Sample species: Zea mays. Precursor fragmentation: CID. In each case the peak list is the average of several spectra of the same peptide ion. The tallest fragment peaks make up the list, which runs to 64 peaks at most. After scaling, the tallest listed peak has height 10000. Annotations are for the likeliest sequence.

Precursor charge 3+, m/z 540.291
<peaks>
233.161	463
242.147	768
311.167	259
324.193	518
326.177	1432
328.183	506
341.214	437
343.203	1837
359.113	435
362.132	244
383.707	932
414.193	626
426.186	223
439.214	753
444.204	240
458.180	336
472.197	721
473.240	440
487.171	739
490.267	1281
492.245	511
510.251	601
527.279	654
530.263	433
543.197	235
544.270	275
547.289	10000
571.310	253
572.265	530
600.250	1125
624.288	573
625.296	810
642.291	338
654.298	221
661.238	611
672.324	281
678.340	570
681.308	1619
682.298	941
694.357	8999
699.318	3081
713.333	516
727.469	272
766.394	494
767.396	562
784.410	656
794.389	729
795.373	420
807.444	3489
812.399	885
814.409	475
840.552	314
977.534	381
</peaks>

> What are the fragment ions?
{"343.20": "y3 +PAR", "490.27": "y4 +F", "547.29": "y5 +G", "694.36": "y6 +F", "807.44": "y7 +L", "977.53": "y9 +GI", "242.15": "b2 +QL", "341.21": "b3 +V", "527.28": "b5 +DA", "642.29": "b6 +D", "699.32": "b7 +G", "812.40": "b8 +I", "326.18": "y3-NH3", "473.24": "y4-NH3", "530.26": "y5-NH3", "324.19": "b3-NH3", "439.21": "b4-NH3", "510.25": "b5-NH3", "624.29": "b6-H2O", "681.31": "b7-H2O", "682.30": "b7-NH3", "794.39": "b8-H2O", "795.37": "b8-NH3", "784.41": "a8", "328.18": "internal LVD", "359.11": "internal DADG"}

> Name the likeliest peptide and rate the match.
QLVDADGILFGFPAR
ID confidence: 99%

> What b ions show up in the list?
b2, b3, b5, b6, b7 and b8.